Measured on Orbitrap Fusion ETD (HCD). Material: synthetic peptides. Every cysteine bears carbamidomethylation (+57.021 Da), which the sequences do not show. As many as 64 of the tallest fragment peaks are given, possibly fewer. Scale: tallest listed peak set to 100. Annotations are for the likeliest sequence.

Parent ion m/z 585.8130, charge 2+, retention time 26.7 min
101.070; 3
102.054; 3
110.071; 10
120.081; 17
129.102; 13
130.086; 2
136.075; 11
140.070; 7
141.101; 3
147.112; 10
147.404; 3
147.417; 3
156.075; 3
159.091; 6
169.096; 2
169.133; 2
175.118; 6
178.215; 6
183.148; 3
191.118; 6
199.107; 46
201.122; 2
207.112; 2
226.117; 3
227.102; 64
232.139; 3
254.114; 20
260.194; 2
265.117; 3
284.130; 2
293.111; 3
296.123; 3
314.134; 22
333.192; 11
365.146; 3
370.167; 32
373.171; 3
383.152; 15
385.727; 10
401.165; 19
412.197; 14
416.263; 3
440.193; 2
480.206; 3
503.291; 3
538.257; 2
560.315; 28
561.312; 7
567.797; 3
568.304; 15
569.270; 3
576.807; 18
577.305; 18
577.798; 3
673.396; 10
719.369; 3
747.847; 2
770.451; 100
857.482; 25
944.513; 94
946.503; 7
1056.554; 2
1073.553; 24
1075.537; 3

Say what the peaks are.
175.118 y1 | 232.139 y2 | 416.263 y4 | 503.291 y5 | 560.315 y6 | 673.396 y7 | 770.451 y8 | 385.727 y8^2+ | 857.482 y9 | 944.513 y10 | 1073.553 y11 | 227.102 b2 | 314.134 b3 | 401.165 b4 | 296.123 b3-H2O | 383.152 b4-H2O | 480.206 b5-H2O | 199.107 a2 | 373.171 a4 | 576.807 parent-H2O^2+ | 102.054 imm E | 561.312 y6 13C | 577.305 parent-H2O^2+ 13C | 577.798 parent-H2O^2+ 13C2

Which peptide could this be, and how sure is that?
PESSPIGSAIGR (prob. 0.90)